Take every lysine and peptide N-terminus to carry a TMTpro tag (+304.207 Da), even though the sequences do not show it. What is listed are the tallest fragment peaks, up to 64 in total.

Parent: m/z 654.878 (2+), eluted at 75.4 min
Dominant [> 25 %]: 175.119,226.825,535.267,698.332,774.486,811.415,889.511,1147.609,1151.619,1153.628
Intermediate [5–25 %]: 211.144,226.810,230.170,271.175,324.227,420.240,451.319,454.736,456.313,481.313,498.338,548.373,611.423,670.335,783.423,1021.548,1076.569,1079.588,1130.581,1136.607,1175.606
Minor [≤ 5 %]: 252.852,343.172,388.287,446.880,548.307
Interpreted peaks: 175.119 y1 +R, 498.338 y4 +PLI, 611.423 y5 +L, 774.486 y6 +Y, 889.511 y7 +D, 420.240 b1 +D, 535.267 b2 +D, 698.332 b3 +Y, 811.415 b4 +L, 1021.548 b6 +PL, 271.175 y2-NH3, 481.313 y4-NH3, 670.335 a3, 783.423 a4, 211.144 internal LP, 324.227 internal LPL
Rank 1: DDYLPLIR
Estimated confidence: almost certain, 99%
Molecular formula: C54[13C]7H98N12[15N]2O17; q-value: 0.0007; Measured neutral mass: 1307.741 Da; Order taken from the database: P5-L6

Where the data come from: The peptides result from digestion with trypsin. Mass spectrometer used: Orbitrap Fusion Lumos.